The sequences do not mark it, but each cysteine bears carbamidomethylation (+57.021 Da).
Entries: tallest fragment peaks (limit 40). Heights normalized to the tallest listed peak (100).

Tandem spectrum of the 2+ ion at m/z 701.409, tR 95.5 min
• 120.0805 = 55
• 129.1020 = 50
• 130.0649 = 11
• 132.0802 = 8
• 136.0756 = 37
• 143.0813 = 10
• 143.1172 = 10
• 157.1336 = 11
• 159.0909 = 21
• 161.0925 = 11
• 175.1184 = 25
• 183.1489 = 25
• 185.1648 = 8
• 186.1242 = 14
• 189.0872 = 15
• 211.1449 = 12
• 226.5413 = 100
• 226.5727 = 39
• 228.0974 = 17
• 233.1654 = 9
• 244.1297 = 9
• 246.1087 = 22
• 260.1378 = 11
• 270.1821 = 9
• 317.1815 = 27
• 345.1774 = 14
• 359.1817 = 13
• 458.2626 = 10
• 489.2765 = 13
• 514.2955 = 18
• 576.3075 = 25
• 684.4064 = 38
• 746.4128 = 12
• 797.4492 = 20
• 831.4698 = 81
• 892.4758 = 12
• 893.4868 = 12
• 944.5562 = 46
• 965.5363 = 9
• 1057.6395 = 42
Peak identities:
175.1184: y1 +R
514.2955: y4 +PIE
684.4064: y6 +GL
831.4698: y7 +F
944.5562: y8 +I
1057.6395: y9 +L
189.0872: b2 +TS
246.1087: b3 +G
345.1774: b4 +V
458.2626: b5 +L
228.0974: b3-H2O
161.0925: a2
317.1815: a4
183.1489: int LP-CO
211.1449: int LP
244.1297: int SGV
270.1821: int GVL
120.0805: immonium F
Shortlist: {"TSGVLIFGLPIER": "99%"}
Modifications: none
Molecular formula: C65H108N16O18
Calculated mass: 1400.8028 Da
Cleavages seen: 8 of 12
Neutral mass: 1400.803 Da

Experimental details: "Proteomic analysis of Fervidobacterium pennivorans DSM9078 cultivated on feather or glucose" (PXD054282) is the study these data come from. The specimen is from Fervidobacterium pennivorans DSM 9078. Sample details: strain: DSM 9078; genome: CP003260. For digestion, trypsin was used. Instrument for these spectra: Orbitrap Exploris 480.